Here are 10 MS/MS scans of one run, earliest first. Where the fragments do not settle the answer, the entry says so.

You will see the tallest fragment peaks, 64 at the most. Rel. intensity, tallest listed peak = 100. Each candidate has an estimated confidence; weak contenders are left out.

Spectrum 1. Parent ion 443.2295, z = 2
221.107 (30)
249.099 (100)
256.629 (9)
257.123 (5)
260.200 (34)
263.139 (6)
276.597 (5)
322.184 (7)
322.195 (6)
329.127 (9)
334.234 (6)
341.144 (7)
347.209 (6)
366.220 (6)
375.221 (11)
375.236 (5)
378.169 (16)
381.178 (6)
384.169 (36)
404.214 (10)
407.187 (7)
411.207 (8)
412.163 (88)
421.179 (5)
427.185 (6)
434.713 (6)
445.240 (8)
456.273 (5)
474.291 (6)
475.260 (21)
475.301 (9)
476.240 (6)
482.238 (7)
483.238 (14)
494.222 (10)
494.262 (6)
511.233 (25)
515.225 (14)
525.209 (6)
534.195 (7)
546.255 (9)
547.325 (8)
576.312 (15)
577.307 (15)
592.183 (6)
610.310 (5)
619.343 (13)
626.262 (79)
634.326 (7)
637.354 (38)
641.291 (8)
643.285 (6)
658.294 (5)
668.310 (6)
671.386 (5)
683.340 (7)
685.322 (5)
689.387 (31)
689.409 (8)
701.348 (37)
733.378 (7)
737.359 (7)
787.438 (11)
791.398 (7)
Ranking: no reliable match
Observed mass: 884.444 Da

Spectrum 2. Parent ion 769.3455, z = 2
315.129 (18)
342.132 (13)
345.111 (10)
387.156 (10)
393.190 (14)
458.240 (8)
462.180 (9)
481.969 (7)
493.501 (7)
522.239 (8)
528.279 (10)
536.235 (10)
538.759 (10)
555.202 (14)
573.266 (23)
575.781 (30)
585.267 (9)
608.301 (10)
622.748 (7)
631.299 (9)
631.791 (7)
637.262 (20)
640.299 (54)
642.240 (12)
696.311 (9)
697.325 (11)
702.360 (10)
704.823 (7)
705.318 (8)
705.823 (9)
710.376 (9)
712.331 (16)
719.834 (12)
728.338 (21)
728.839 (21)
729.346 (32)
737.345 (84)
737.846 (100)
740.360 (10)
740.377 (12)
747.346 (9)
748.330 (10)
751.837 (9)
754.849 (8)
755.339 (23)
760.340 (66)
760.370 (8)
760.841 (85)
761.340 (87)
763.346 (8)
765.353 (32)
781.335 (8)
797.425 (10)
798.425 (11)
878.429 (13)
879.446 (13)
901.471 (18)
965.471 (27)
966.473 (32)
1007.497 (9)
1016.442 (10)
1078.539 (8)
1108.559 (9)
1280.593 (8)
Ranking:
  EEEGQSLKDEM[Oxidation]AR: 0.99
Error: +2.5 ppm
Observed mass: 1536.676 Da
Cleavage: one end was not made by the enzyme
Residues whose order the peaks leave open: G4-Q5, M11-R13
Peak labels: 315.129 -> internal EGQ, 393.190 -> y3, 522.239 -> y4, 538.759 -> y9-NH3++, 555.202 -> b5-H2O, 575.781 -> y10++, 608.301 -> y11-CH4SO++, 631.299 -> y11-H2O++, 631.791 -> y11-NH3++, 637.262 -> y5, 640.299 -> y11++, 642.240 -> b6-H2O, 696.311 -> y12-NH3++, 704.823 -> y12++, 737.345 -> p-CH4SO++, 737.846 -> p-CH4SO++ isotope, 747.346 -> y6-H2O, 748.330 -> y6-NH3, 760.340 -> p-H2O++, 760.841 -> p-NH3++, 761.340 -> p-NH3++ isotope, 765.353 -> y6, 878.429 -> y7, 901.471 -> y8-CH4SO, 965.471 -> y8, 966.473 -> y8 isotope, 1016.442 -> b9

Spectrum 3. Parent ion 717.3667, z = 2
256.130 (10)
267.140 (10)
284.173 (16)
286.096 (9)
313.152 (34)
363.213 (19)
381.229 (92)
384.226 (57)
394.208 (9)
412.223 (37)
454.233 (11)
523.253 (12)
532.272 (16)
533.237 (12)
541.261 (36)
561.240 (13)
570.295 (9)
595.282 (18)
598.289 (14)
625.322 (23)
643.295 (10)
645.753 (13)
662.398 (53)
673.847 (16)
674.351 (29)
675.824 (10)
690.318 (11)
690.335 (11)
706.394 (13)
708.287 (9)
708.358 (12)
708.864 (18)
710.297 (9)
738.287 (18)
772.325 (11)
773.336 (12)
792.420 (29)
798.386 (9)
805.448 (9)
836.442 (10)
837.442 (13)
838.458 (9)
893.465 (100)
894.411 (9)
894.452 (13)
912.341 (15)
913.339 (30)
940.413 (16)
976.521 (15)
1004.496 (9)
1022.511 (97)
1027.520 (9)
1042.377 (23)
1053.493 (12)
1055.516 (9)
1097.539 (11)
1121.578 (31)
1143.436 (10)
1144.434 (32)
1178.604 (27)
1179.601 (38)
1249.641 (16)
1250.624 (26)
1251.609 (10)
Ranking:
  SPAGVEGC[Propionamide]PALPHK: 0.99
Error: +3.9 ppm
Observed mass: 1432.719 Da
Cleavage: one end was not made by the enzyme
Residues whose order the peaks leave open: P9-A10, H13-K14
Peak labels: 256.130 -> b3, 284.173 -> y2, 313.152 -> b4, 363.213 -> y3-H2O, 381.229 -> y3, 384.226 -> a5, 394.208 -> b5-H2O, 412.223 -> b5, 454.233 -> internal PAGVE, 523.253 -> b6-H2O, 541.261 -> b6, 598.289 -> b7, 625.322 -> y12++, 662.398 -> y6, 673.847 -> y13++, 708.358 -> p-H2O++, 708.864 -> p-NH3++, 772.325 -> b8, 836.442 -> y7, 893.465 -> y8, 940.413 -> b10, 1004.496 -> y9-H2O, 1022.511 -> y9, 1053.493 -> b11, 1121.578 -> y10, 1178.604 -> y11, 1179.601 -> y11 isotope, 1249.641 -> y12

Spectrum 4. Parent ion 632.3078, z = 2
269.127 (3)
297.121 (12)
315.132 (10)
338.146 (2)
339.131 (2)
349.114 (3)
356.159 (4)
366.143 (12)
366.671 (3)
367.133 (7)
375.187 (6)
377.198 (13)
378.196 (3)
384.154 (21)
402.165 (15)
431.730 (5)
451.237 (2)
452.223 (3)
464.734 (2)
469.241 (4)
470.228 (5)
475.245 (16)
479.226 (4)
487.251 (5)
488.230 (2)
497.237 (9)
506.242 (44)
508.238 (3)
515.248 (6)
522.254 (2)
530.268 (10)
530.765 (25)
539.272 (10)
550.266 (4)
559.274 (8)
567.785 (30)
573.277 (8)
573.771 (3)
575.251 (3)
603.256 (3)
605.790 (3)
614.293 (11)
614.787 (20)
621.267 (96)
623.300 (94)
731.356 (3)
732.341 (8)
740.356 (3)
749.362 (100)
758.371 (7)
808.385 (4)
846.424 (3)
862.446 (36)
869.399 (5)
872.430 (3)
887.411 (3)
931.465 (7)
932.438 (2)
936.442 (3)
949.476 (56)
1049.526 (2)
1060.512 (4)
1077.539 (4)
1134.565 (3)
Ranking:
  EGQSLKDEMAR: 0.99
Error: +6.8 ppm
Observed mass: 1262.601 Da
Cleavage: one end was not made by the enzyme
Residues whose order the peaks leave open: M9-R11
Peak labels: 297.121 -> b3-H2O, 315.132 -> b3, 366.671 -> y6-NH3++, 375.187 -> y6++, 377.198 -> y3, 384.154 -> b4-H2O, 402.165 -> b4, 431.730 -> y7++, 475.245 -> y8++, 487.251 -> a5, 488.230 -> y4-H2O, 497.237 -> b5-H2O, 506.242 -> y4, 515.248 -> b5, 530.268 -> y9-H2O++, 530.765 -> y9-NH3++, 539.272 -> y9++, 559.274 -> y10-NH3++, 567.785 -> y10++, 603.256 -> y5-H2O, 621.267 -> y5, 623.300 -> p-H2O++, 731.356 -> y6-H2O, 732.341 -> y6-NH3, 740.356 -> b7-H2O, 749.362 -> y6, 758.371 -> b7, 862.446 -> y7, 869.399 -> b8-H2O, 887.411 -> b8, 931.465 -> y8-H2O, 949.476 -> y8, 1060.512 -> y9-NH3, 1077.539 -> y9, 1134.565 -> y10

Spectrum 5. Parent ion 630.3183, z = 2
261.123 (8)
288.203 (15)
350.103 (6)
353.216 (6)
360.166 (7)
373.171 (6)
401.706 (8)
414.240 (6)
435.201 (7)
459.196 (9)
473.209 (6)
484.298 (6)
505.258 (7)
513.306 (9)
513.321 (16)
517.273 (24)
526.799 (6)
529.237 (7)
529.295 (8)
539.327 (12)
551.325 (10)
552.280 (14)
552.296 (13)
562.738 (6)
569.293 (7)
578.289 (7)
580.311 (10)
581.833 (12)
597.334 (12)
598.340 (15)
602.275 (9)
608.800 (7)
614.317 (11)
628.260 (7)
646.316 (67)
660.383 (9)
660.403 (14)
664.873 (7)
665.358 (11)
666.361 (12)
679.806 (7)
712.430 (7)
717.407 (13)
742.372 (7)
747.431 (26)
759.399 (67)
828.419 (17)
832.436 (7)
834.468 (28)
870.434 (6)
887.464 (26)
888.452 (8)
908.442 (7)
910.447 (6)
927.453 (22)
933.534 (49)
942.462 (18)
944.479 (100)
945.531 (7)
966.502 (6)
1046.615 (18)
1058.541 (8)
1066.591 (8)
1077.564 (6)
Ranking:
  DSIGQLENDLR: 0.99
Error: +5.3 ppm
Observed mass: 1258.622 Da
Cleavage: one end was not made by the enzyme
Residues whose order the peaks leave open: D1-I3, N8-D9, L10-R11
Peak labels: 288.203 -> y2, 373.171 -> b4, 517.273 -> y4, 614.317 -> b6, 646.316 -> y5, 742.372 -> y6-NH3, 759.399 -> y6, 870.434 -> y7-NH3, 887.464 -> y7, 927.453 -> y8-NH3, 944.479 -> y8

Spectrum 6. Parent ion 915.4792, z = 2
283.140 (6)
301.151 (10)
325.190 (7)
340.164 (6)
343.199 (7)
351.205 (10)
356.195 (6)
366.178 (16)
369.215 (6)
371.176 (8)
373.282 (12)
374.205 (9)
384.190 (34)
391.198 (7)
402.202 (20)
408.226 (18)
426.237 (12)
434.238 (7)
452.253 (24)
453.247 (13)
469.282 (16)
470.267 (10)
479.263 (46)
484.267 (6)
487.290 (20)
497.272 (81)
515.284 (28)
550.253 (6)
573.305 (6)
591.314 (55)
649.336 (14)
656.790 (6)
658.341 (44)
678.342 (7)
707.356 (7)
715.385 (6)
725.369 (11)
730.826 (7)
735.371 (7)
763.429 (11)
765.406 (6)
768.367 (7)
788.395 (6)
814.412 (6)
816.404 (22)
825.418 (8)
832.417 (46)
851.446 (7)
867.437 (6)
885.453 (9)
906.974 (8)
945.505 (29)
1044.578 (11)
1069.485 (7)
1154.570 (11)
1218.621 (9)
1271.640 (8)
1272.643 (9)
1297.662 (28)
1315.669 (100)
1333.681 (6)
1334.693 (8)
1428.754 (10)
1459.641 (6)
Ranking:
  GATATLPC[Propionamide]VLGT[Dehydrated]TPPSYK: 0.45
  GATATLPC[Propionamide]VLGTT[Dehydrated]PPSYK: 0.45
Same sequence; the site is what is uncertain.
Observed mass: 1828.944 Da
Peak labels (best match): 283.140 -> b4-H2O, 301.151 -> b4, 371.176 -> internal PC[Propionamide]V, 374.205 -> a5, 384.190 -> b5-H2O, 402.202 -> b5, 487.290 -> a6, 497.272 -> b6-H2O, 515.284 -> b6, 573.305 -> y5-H2O, 591.314 -> y5, 649.336 -> y12-H2O++, 658.341 -> y12++, 765.406 -> y14++, 768.367 -> b8-H2O, 814.412 -> y8-H2O, 832.417 -> y8, 851.446 -> y16++, 867.437 -> b9-H2O, 885.453 -> b9, 906.974 -> p-NH3++, 945.505 -> y9, 1044.578 -> y10, 1218.621 -> y11, 1297.662 -> y12-H2O, 1315.669 -> y12, 1428.754 -> y13

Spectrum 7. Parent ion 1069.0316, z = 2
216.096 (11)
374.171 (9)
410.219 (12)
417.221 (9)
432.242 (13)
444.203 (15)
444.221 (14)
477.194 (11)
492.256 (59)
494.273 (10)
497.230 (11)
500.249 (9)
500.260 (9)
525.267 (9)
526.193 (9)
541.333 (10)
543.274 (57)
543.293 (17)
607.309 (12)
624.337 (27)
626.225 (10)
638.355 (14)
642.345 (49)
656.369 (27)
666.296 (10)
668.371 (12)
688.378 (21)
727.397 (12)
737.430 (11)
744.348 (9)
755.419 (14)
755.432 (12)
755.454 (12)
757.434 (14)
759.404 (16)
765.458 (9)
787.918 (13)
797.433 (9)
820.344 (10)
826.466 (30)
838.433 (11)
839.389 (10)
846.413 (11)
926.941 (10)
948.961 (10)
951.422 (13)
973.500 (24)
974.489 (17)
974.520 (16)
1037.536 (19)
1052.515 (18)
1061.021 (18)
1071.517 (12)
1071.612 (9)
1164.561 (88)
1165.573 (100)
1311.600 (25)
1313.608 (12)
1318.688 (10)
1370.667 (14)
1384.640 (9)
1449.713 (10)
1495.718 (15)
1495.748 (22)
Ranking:
  VDTQVVLAM[Oxidation]PYDTPVPGYR: 0.90
Error: -3.5 ppm
Observed mass: 2136.049 Da
Cleavage: one end was not made by the enzyme
Residues whose order the peaks leave open: V1-Q4, P10-T13, P14-V15, P16-R19
Peak labels: 444.203 -> b4, 477.194 -> internal PYDT, 492.256 -> y4, 525.267 -> b5-H2O, 543.274 -> b5, 624.337 -> b6-H2O, 642.345 -> b6, 688.378 -> y6, 737.430 -> b7-H2O, 755.432 -> b7, 826.466 -> b8, 838.433 -> y15-H2O++, 973.500 -> b9, 1164.561 -> y10, 1165.573 -> y10 isotope, 1311.600 -> y11, 1449.713 -> b13, 1495.718 -> y13

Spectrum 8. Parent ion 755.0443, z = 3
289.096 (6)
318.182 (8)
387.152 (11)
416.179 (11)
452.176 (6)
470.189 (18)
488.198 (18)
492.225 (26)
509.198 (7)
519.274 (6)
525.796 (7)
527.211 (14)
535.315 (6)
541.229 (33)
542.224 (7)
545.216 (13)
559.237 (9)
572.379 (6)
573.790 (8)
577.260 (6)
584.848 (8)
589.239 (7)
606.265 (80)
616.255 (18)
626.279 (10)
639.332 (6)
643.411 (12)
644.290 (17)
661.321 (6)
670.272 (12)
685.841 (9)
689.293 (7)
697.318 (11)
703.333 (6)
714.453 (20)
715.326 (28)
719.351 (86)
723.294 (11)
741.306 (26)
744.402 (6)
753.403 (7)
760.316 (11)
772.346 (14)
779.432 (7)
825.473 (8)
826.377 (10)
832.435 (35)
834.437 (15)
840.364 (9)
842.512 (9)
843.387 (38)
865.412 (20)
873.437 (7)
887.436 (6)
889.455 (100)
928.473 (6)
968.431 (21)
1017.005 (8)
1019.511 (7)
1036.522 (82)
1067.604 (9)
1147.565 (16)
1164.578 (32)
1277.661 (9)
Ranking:
  [Carbamyl]-TANGTAEAVQIQFGLINC[Propionamide]GNK: 0.70
Observed mass: 2262.111 Da
Peak labels: 289.096 -> internal NC[Propionamide], 318.182 -> y3, 492.225 -> y4, 541.229 -> b6-H2O, 542.224 -> b6-NH3, 559.237 -> b6, 589.239 -> y5-NH3, 606.265 -> y5, 639.332 -> y11++, 670.272 -> b7-H2O, 719.351 -> y6, 741.306 -> b8-H2O, 832.435 -> y7, 889.455 -> y8, 968.431 -> b10-H2O, 1019.511 -> y9-NH3, 1036.522 -> y9, 1147.565 -> y10-NH3, 1164.578 -> y10, 1277.661 -> y11

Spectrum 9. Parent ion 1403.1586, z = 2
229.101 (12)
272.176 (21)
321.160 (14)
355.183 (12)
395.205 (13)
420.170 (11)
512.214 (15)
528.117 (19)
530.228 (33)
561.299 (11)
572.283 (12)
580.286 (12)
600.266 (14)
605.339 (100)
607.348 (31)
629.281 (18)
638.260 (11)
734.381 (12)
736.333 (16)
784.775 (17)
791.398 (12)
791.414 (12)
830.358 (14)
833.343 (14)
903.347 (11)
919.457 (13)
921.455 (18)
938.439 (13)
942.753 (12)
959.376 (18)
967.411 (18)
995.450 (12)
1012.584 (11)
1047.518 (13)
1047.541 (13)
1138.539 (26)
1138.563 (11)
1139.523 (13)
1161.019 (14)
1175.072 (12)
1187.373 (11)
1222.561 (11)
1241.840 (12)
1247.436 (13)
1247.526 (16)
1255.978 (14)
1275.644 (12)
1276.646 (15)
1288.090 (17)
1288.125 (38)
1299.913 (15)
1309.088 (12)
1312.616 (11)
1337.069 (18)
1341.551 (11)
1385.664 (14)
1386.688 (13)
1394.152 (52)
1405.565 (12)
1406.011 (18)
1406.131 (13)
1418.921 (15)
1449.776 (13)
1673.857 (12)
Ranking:
  TEPMAWN[Deamidated]ETADLGLDIGAQGEPLGYR: 0.60
  TEPMAWNETADLGLDIGAQGEPLGYR with an M+1 precursor: 0.20
The extra dalton could be deamidation or an isotope peak.
Observed mass: 2804.303 Da
Peak labels (best match): 321.160 -> y2-NH3, 395.205 -> y3, 512.214 -> b5-H2O, 530.228 -> b5, 605.339 -> y5, 734.381 -> y6, 791.398 -> y7, 919.457 -> y8, 1047.518 -> y10, 1138.539 -> y21++, 1275.644 -> y12, 1276.646 -> y12 isotope, 1288.125 -> y24++, 1394.152 -> p-H2O++, 1673.857 -> y16

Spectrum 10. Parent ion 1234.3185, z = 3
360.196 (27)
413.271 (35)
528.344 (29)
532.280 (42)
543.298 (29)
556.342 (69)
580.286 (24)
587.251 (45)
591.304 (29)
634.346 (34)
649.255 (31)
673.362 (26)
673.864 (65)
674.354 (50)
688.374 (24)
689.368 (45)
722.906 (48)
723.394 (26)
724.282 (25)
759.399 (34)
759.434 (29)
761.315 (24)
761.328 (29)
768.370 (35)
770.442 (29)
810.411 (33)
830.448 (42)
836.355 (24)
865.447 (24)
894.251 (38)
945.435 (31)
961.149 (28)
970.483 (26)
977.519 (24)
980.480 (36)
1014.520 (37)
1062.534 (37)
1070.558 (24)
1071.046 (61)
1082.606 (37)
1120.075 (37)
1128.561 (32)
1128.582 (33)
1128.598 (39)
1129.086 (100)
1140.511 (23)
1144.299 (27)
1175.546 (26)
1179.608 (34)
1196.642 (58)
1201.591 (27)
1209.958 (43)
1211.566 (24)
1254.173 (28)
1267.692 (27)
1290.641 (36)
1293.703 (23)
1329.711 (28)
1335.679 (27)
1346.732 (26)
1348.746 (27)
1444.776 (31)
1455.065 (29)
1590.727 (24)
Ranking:
  SLLELGGN[Deamidated]NAIIAFEDADLSLVVPSALFAAVGTAGQR: 0.50
  SLLELGGNN[Deamidated]AIIAFEDADLSLVVPSALFAAVGTAGQR: 0.35
Same sequence; the site is what is uncertain.
Observed mass: 3699.934 Da
Peak labels (best match): 360.196 -> y3, 532.280 -> y5, 556.342 -> b5, 673.362 -> y14++, 688.374 -> y7, 722.906 -> y15++, 759.399 -> y8, 768.370 -> b8-NH3, 830.448 -> y9, 970.483 -> b10, 977.519 -> y10, 1070.558 -> y22-H2O++, 1071.046 -> y22-NH3++, 1179.608 -> b12-NH3, 1196.642 -> b12, 1267.692 -> b13, 1444.776 -> y15

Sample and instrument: The biological material was derived from Homo sapiens. The sample: material: cerebral cortex; clinical group: Alzheimer disease; extract: sarkosyl-insoluble fraction. The digest was prepared with trypsin. Data were collected on timsTOF Pro.